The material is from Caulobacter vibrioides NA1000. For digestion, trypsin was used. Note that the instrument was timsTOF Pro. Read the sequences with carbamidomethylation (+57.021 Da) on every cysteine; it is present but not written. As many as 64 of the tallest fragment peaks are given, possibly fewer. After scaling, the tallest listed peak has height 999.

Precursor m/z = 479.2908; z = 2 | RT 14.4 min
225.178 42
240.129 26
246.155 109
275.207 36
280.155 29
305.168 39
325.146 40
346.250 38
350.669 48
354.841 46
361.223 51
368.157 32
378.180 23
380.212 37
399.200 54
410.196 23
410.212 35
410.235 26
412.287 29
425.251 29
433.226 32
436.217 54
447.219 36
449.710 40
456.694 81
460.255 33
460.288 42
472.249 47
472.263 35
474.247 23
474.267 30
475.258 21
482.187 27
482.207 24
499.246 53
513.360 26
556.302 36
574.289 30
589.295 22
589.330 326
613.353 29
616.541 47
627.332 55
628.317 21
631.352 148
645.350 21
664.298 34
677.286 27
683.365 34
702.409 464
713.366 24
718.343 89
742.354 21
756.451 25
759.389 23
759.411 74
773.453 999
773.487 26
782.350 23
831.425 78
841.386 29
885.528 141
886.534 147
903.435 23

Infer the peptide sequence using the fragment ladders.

The precursor ion (m/z 479.2908, charge 2+) has a neutral mass of 956.567 Da.

y ions, from the C-terminus, starting at water plus a proton (19.018):
y2 275.207: +256.189 = possibly K + K
y3 346.250: +71.043 = A
y4 460.288: +114.038 = N
y5 589.330: +129.042 = E
y6 702.409: +113.079 = L/I
y7 773.453: +71.044 = A
y8 886.534: +113.081 = L/I
Subtracting the last y ion from MH+: 71.04 = A

Together the steps give ALALENA<256.189>, with each open stretch written as its mass. L = Leu or Ile.

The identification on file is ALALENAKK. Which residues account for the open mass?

256.189 = KK (calculated 256.190)
Peptide mass: 956.565 Da (calculated).

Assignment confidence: 0.99
Peak annotations:
275.21,y2
346.25,y3
460.29,y4
589.33,y5
683.37,b7
702.41,y6
773.45,y7
886.53,y8